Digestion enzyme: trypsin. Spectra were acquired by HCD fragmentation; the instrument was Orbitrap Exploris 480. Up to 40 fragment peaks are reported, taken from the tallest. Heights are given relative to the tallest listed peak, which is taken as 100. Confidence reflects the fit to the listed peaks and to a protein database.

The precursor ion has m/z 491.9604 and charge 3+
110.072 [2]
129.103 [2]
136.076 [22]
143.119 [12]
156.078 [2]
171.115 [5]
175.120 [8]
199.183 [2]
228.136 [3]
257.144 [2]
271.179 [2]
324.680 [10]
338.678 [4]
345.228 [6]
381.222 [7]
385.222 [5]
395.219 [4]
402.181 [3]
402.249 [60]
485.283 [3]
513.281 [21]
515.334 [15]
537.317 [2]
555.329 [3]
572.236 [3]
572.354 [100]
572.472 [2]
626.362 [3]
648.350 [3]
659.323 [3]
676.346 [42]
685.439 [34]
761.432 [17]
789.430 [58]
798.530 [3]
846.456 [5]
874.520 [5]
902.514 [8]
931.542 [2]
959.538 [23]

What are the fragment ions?
mz,ion
175.120,y1 +R
345.228,y3 +GI
402.249,y4 +G
515.334,y5 +I
572.354,y6 +G
685.439,y7 +L
798.530,y8 +L
513.281,b4
257.144,b4^2+
676.346,b5 +Y
338.678,b5^2+
789.430,b6 +L
395.219,b6^2+
902.514,b7 +L
959.538,b8 +G
271.179,y2-NH3
385.222,y4-NH3
555.329,y6-NH3
659.323,b5-NH3
485.283,a4
648.350,a5
761.432,a6
874.520,a7
931.542,a8
143.119,internal LG-CO
171.115,internal LG
228.136,internal GIG
136.076,imm. Y

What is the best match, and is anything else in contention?
1. VRQEYLLGIGGIR, probability 0.99